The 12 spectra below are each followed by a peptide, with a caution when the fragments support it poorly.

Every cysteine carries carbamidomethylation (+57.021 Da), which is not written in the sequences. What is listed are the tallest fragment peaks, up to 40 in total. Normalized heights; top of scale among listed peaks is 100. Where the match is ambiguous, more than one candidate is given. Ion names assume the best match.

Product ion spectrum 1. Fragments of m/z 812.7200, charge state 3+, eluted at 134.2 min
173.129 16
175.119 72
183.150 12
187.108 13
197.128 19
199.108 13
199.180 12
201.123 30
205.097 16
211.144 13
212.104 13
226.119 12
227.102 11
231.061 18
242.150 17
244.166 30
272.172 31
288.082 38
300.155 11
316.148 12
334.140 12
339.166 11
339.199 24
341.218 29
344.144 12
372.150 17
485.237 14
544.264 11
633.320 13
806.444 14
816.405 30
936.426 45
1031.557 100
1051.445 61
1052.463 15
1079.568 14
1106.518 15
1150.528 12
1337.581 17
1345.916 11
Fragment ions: 175.119 y1 +R; 633.320 y5; 936.426 y8 +TSD; 1051.445 y9 +D; 1150.528 y10 +V; 372.150 b3 +NEQ; 485.237 b4 +L; 300.155 LAD internal; 316.148 VDT internal; 339.199 QLP internal
What it could be:
* NEQLPLQ[Deamidated]YLADVDTSDEESIR, 0.65
* NEQLPLQYLADVDTSDEESIR isolated at M+1, 0.25
A deamidated peptide is hard to tell from a heavier isotope of the unmodified one.

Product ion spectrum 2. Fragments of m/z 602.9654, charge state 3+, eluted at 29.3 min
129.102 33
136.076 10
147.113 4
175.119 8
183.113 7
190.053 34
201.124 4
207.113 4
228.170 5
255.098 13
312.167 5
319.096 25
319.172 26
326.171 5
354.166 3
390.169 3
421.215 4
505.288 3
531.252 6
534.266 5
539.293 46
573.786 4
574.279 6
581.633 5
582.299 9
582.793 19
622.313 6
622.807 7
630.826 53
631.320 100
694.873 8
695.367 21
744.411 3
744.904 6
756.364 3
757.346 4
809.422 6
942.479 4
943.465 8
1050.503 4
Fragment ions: 175.119 y1 +R; 319.172 y3 +SG; 531.252 y5 +PD; 756.364 y7 +PQ; 582.299 y11 2+; 630.826 y12 2+ +P; 694.873 y13 2+ +K; 744.411 y14 2+ +V; 573.786 y11-NH3 2+; 622.313 y12-NH3 2+; 581.633 prec-CH4SO 3+; 505.288 PPPGR internal
What it could be:
* [Carbamyl]-M[Oxidation]EVKPPPGRPQPDSGR, 0.90
PTMs: carbamylation on the N-terminus and oxidation on M1
Formula: C75H123N25O25S
Precursor error: -5.5 ppm
Cleavages seen: 8 of 15
Order not shown by the fragments: M1-E2, P6-R9, P10-Q11, P12-D13, S14-G15

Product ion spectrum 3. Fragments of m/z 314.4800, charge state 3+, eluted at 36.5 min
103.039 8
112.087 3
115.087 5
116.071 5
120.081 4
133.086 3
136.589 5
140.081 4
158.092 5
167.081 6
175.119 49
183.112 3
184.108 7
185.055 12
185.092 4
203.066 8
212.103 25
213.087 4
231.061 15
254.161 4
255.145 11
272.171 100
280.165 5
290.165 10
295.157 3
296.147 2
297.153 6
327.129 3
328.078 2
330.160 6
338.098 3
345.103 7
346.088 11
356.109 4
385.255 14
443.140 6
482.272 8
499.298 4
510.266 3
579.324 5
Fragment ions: 175.119 y1 +R; 272.171 y2 +P; 136.589 y2 2+; 385.255 y3 +L; 499.298 y4 +N; 231.061 b2 +DD; 346.088 b3 +N[Deamidated]; 443.140 b4 +P; 158.092 y1-NH3; 254.161 y2-H2O; 255.145 y2-NH3; 482.272 y4-NH3; 579.324 y5-NH3; 290.165 y5-NH3 2+; 328.078 b3-H2O; 203.066 a2; 184.108 PN-CO internal; 185.092 N[Deamidated]P-CO internal; 212.103 PN internal; 213.087 N[Deamidated]P internal; 327.129 N[Deamidated]PN internal; 112.087 imm R-NH3
What it could be:
* DDN[Deamidated]PNLPR, 0.90
PTMs: deamidation on N3
Formula: C38H60N12O16
Precursor error: -7.3 ppm
Cleavages seen: 6 of 7
Order not shown by the fragments: none

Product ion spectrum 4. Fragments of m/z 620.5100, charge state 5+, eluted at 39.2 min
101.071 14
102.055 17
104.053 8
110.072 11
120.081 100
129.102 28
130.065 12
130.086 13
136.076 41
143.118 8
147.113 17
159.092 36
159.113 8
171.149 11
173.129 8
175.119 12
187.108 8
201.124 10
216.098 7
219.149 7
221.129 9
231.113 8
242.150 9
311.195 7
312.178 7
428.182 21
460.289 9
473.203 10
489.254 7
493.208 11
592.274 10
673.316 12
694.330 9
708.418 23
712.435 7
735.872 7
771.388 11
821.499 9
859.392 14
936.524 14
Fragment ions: 175.119 y1 +R; 312.178 y2 +H; 311.195 y5 2+ +PVI; 708.418 y6 +S; 821.499 y7 +L; 936.524 y8 +D; 735.872 y13 2+; 771.388 y14 2+ +A; 242.150 b2 +LQ; 673.316 b6; 859.392 b7 +W; 173.129 LS-CO internal; 201.124 LS internal; 216.098 SQ internal; 101.071 imm Q; 102.055 imm E; 110.072 imm H; 120.081 imm F; 159.092 imm W
What it could be:
* LQETSNWLLSQQQ[Deamidated]ADGSFQDLSPVIHR, 0.25
* LQETSNWLLSQQ[Deamidated]QADGSFQDLSPVIHR, 0.25
* LQETSNWLLSQ[Deamidated]QQADGSFQDLSPVIHR, 0.25
* LQETSNWLLSQQQADGSFQDLSPVIHR isolated at M+1, 0.10

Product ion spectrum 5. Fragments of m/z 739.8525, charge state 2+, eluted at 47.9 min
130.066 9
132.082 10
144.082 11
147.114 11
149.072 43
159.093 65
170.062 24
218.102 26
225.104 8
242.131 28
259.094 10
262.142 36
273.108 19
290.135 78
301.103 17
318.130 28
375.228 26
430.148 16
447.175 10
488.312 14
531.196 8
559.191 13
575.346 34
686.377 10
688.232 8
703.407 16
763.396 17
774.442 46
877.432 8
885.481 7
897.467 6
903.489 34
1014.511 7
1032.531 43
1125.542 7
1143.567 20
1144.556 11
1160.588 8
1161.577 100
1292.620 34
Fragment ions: 147.114 y1 +K; 262.142 y2 +D; 375.228 y3 +I; 488.312 y4 +L; 575.346 y5 +S; 703.407 y6 +Q; 774.442 y7 +A; 903.489 y8 +Q[Deamidated]; 1032.531 y9 +E; 1161.577 y10 +E; 1292.620 y11 +M; 318.130 b2 +WM; 447.175 b3 +E; 686.377 y6-NH3; 885.481 y8-H2O; 1014.511 y9-H2O; 1143.567 y10-H2O; 1144.556 y10-NH3; 688.232 b5-NH3; 290.135 a2; 259.094 EE internal; 159.093 imm W
What it could be:
* WMEEQ[Deamidated]AQSLIDK, 0.99
PTMs: deamidation on Q5
Formula: C64H99N15O23S
Precursor error: +9.8 ppm
Cleavages seen: 11 of 11
Order not shown by the fragments: none

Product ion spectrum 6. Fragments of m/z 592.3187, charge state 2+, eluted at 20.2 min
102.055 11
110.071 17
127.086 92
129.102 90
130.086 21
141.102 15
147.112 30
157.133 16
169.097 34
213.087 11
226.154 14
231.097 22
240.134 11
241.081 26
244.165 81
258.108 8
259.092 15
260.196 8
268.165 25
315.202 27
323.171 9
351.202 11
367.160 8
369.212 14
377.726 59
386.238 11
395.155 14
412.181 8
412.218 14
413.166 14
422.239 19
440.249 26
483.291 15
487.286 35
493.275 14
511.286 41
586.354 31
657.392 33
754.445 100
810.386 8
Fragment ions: 147.112 y1 +K; 244.165 y2 +P; 315.202 y3 +A; 386.238 y4 +A; 487.286 y5 +T; 586.354 y6 +V; 657.392 y7 +A; 754.445 y8 +P; 377.726 y8 2+; 129.102 y1-H2O; 130.086 y1-NH3; 226.154 y2-H2O; 369.212 y4-NH3; 412.181 b3-H2O; 413.166 b3-NH3; 141.102 PA-CO internal; 169.097 PA internal; 240.134 AAP internal; 268.165 PAV internal; 440.249 PAVTA internal; 511.286 PAVTAA internal; 102.055 imm E
What it could be:
* [Carbamyl]-EEKPAVTAAPK, 0.55
* EEK[Carbamyl]PAVTAAPK, 0.45
Same sequence; the site is what is uncertain.

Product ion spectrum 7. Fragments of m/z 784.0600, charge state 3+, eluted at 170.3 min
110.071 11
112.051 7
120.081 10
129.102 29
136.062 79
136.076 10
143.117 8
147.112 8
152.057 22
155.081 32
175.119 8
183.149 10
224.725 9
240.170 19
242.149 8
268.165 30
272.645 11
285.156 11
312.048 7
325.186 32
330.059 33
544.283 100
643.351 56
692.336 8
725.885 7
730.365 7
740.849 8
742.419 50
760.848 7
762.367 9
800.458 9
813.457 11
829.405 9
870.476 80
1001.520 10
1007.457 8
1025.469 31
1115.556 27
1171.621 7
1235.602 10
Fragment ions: 175.119 y1 +R; 544.283 y5; 272.645 y5 2+; 643.351 y6 +V; 742.419 y7 +V; 813.457 y8 +A; 870.476 y9 +G; 1001.520 y10 +M; 1115.556 y11 +N; 155.081 b2 +GP; 268.165 b3 +I; 1025.469 b11; 1235.602 b13 +PI; 1007.457 b11-H2O; 240.170 a3; 325.186 PIN internal
What it could be:
* GPIPSGM[Oxidation]QGPSPINMGAVVPQGSR, 0.90
PTMs: oxidation on M7
Formula: C99H164N30O32S2
Precursor error: +0.5 ppm
Cleavages seen: 11 of 23
Order not shown by the fragments: G1-P2, P4-S11, P12-I13, P20-S23

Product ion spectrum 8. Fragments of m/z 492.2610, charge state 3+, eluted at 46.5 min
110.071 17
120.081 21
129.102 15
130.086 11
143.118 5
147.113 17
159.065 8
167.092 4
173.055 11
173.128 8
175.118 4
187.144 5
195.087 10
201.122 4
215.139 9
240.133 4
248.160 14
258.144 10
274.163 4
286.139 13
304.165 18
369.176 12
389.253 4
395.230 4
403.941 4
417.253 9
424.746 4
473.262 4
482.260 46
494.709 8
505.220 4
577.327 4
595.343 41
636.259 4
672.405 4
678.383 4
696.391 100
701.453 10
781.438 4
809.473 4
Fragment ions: 147.113 y1 +K; 248.160 y2 +T; 395.230 y3 +F; 482.260 y4 +S; 595.343 y5 +I; 696.391 y6 +T; 809.473 y7 +L; 129.102 y1-H2O; 130.086 y1-NH3; 577.327 y5-H2O; 678.383 y6-H2O; 424.746 y8-H2O 2+; 173.055 DG internal; 173.128 IS-CO internal; 187.144 LT-CO internal; 201.122 IS internal; 215.139 LT internal; 286.139 DGL internal; 120.081 imm F
What it could be:
* [Carbamyl]-FFRDGLTISFTK, 0.99
PTMs: carbamylation on the N-terminus
Formula: C69H103N17O19
Precursor error: -0.3 ppm
Cleavages seen: 7 of 11
Order not shown by the fragments: F1-G5

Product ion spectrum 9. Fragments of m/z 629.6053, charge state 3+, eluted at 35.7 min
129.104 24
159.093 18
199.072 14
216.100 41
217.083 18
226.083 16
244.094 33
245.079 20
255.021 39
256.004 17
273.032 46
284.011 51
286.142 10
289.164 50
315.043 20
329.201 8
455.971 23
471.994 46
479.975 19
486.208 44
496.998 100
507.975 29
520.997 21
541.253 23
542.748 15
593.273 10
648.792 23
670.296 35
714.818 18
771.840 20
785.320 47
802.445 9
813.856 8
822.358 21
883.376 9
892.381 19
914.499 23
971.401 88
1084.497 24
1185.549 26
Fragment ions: 289.164 y2 +NR; 541.253 y4 +HD; 670.296 y5 +E; 785.320 y6 +D; 971.401 y7 +W; 486.208 y7 2+; 1084.497 y8 +I; 542.748 y8 2+; 1185.549 y9 +T; 593.273 y9 2+; 714.818 y11 2+ +N[Deamidated]Q; 771.840 y12 2+ +N; 822.358 y13 2+ +T; 244.094 b2 +NE; 648.792 y10-NH3 2+; 813.856 y13-NH3 2+; 226.083 b2-H2O; 216.100 a2; 217.083 DE-CO internal; 245.079 DE internal; 159.093 imm W
What it could be:
* NETNN[Deamidated]QTIWDEHDNR, 0.55
* NETNNQ[Deamidated]TIWDEHDNR, 0.40
Same sequence; the site is what is uncertain.

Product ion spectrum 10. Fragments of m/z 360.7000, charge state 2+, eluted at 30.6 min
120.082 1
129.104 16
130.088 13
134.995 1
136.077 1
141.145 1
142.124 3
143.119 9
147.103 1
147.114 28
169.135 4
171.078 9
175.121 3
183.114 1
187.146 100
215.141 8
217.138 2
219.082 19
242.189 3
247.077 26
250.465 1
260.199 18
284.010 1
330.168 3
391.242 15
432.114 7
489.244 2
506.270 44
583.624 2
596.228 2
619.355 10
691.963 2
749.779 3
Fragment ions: 147.114 y1 +K; 260.199 y2 +I; 391.242 y3 +M; 506.270 y4 +D; 619.355 y5 +L; 215.141 b2 +TL; 330.168 b3 +D; 129.104 y1-H2O; 130.088 y1-NH3; 242.189 y2-H2O; 489.244 y4-NH3; 187.146 a2; 219.082 DM-CO internal; 247.077 DM internal
What it could be:
* TLDMIK, 0.90
PTMs: none
Formula: C31H57N7O10S
Precursor error: -4.6 ppm
Cleavages seen: 5 of 5
Order not shown by the fragments: none

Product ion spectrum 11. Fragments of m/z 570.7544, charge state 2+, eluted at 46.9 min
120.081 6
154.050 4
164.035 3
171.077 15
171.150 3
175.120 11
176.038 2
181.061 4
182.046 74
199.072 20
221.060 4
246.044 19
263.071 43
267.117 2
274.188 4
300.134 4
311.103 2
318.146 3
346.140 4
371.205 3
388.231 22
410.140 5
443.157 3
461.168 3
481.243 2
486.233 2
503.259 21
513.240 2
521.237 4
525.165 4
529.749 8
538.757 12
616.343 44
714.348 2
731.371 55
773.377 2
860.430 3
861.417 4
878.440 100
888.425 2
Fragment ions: 175.120 y1 +R; 274.188 y2 +V; 388.231 y3 +N; 503.259 y4 +D; 616.343 y5 +L; 731.371 y6 +D; 878.440 y7 +F; 513.240 y8 2+ +M[Oxidation]; 263.071 b2 +DM[Oxidation]; 410.140 b3 +F; 525.165 b4 +D; 371.205 y3-NH3; 486.233 y4-NH3; 714.348 y6-NH3; 860.430 y7-H2O; 861.417 y7-NH3; 481.243 y8-CH4SO 2+; 199.072 b2-CH4SO; 346.140 b3-CH4SO; 461.168 b4-CH4SO; 538.757 prec-CH4SO 2+; 120.081 imm F
What it could be:
* DM[Oxidation]FDLDNVR, 0.99
PTMs: oxidation on M2
Formula: C47H73N13O18S
Precursor error: +2.2 ppm
Cleavages seen: 8 of 8
Order not shown by the fragments: none

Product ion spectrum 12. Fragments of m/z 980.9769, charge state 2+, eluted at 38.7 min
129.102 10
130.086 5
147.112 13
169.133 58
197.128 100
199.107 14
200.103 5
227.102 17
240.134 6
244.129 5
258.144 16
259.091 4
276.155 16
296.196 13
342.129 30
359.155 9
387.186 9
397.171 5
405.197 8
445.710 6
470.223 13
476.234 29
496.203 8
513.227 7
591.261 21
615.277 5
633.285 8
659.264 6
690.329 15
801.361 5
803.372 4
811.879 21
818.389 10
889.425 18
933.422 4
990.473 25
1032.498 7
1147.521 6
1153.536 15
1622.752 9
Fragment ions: 147.112 y1 +K; 276.155 y2 +E; 405.197 y3 +E; 476.234 y4 +A; 591.261 y5 +D; 690.329 y6 +V; 818.389 y7 +Q; 889.425 y8 +A; 990.473 y9 +T; 1153.536 y10 +Y; 1622.752 y14; 811.879 y14 2+; 240.134 b2 +[Carbamyl]-VP; 129.102 y1-H2O; 130.086 y1-NH3; 258.144 y2-H2O; 387.186 y3-H2O; 801.361 y7-NH3; 803.372 y14-NH3 2+; 169.133 PV-CO internal; 197.128 PV internal; 199.107 PE-CO internal; 200.103 AQ internal; 227.102 PE internal; 244.129 DK internal; 259.091 EE internal; 342.129 PED internal; 470.223 PEDK internal; 633.285 PEDKY internal
What it could be:
* [Carbamyl]-VPVPEDKYTAQVDAEEK, 0.99
PTMs: carbamylation on the N-terminus
Formula: C85H133N21O32
Precursor error: -1.7 ppm
Cleavages seen: 12 of 16
Order not shown by the fragments: V1-P2, P4-K7

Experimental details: Material from Homo sapiens was analysed. Proteolysis was carried out with trypsin. MS2 fragmentation method: HCD.